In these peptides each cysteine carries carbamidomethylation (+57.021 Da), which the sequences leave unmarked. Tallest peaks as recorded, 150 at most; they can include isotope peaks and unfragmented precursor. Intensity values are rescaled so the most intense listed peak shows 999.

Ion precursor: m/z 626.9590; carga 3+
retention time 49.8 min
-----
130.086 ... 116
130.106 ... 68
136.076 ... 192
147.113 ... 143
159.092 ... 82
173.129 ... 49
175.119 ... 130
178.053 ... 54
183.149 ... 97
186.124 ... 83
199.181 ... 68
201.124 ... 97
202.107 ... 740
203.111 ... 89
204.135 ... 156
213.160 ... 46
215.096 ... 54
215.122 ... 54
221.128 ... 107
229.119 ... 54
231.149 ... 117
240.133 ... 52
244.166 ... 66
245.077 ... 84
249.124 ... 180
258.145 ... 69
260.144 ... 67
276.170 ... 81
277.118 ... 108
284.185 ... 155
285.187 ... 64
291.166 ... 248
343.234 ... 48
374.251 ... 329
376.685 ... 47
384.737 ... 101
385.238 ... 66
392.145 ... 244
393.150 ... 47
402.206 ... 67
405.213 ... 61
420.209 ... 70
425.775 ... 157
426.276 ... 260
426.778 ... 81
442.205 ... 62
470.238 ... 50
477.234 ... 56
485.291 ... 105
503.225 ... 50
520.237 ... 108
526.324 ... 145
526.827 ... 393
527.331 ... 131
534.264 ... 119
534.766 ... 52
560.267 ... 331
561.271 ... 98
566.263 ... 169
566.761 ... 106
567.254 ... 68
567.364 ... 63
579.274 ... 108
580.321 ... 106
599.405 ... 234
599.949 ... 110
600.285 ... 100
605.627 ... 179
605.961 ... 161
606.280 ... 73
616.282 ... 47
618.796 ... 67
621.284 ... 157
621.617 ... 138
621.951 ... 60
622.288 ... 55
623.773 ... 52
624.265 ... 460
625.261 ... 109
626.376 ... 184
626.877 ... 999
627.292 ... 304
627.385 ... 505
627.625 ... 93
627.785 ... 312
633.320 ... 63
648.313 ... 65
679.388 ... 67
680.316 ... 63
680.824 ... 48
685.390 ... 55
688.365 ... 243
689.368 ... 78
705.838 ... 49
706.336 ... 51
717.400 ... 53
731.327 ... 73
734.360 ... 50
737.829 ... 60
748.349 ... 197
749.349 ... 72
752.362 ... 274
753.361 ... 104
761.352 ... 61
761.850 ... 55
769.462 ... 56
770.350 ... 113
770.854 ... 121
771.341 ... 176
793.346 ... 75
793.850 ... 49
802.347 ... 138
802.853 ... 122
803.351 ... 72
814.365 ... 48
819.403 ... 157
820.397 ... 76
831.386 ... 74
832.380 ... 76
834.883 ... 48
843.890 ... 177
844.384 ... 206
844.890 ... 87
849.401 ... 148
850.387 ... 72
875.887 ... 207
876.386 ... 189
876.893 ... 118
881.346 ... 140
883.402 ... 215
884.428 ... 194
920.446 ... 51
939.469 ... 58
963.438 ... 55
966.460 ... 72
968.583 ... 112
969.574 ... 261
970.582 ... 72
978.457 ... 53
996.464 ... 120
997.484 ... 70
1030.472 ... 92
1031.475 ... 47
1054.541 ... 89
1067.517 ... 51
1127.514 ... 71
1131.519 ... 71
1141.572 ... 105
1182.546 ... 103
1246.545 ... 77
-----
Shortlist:
#1 KFEDIDTFMKGM[Oxidation]ESGK [99%]
Modified residues: oxidation on M12
Formula: C81H127N19O28S2
Calculated mass: 1877.8539 Da
Mass error: +0.7 ppm
Share of listed intensity explained: 41%
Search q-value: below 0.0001
Protein: Uncharacterized protein (Esi_0003_0221, D7FW46)
Residues: 72-87
Protein's organism: Ectocarpus siliculosus
Peak assignments:
- y1-NH3, 130.086
- y1, 147.113
- y2-H2O, 186.124
- y2, 204.135
- b2, 276.170
- y3, 291.166
- y7++, 376.685
- internal-FED, 392.145
- internal-FED 13C, 393.150
- b3, 405.213
- y4, 420.209
- y8++, 442.205
- internal-IDTF, 477.234
- b4, 520.237
- y10-CH4SO++, 534.264
- y10-CH4SO++ 13C, 534.766
- y6-CH4SO, 560.267
- y6-CH4SO 13C, 561.271
- y10++, 566.263
- y10++ 13C, 566.761
- precursor-CH4SO+++, 605.627
- precursor-CH4SO+++ 13C, 605.961
- precursor-NH3+++, 621.284
- precursor-NH3+++ 13C, 621.617
- precursor-NH3+++ 13C2, 621.951
- precursor-NH3+++ 13C3, 622.288
- y11++, 623.773
- y6, 624.265
- b5, 633.320
- y12++, 680.316
- y12++ 13C, 680.824
- y7-CH4SO, 688.365
- y7-CH4SO 13C, 689.368
- b6-NH3, 731.327
- y7-H2O, 734.360
- y13++, 737.829
- b6, 748.349
- b6 13C, 749.349
- y7, 752.362
- y7 13C, 753.361
- y14-CH4SO++, 770.350
- y14-CH4SO++ 13C, 770.854
- y14-H2O++, 793.346
- y14-H2O++ 13C, 793.850
- y14++, 802.347
- y14++ 13C, 802.853
- y14++ 13C2, 803.351
- y8-CH4SO, 819.403
- b7-H2O, 831.386
- b7-NH3, 832.380
- y15-CH4SO++, 843.890
- b7, 849.401
- y15++, 875.887
- y15++ 13C, 876.386
- y15++ 13C2, 876.893
- y8, 883.402
- b8-H2O, 978.457
- b8, 996.464
- y9, 1030.472
- y9 13C, 1031.475
- y10-CH4SO, 1067.517
- b9, 1127.514
- y10, 1131.519
- y11-CH4SO, 1182.546
- y11, 1246.545

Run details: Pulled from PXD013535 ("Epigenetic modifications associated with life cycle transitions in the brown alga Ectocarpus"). Sample: Ectocarpus siliculosus. The proteins were cleaved with trypsin. The spectra come from Q Exactive HF-X, and fragmentation was by HCD.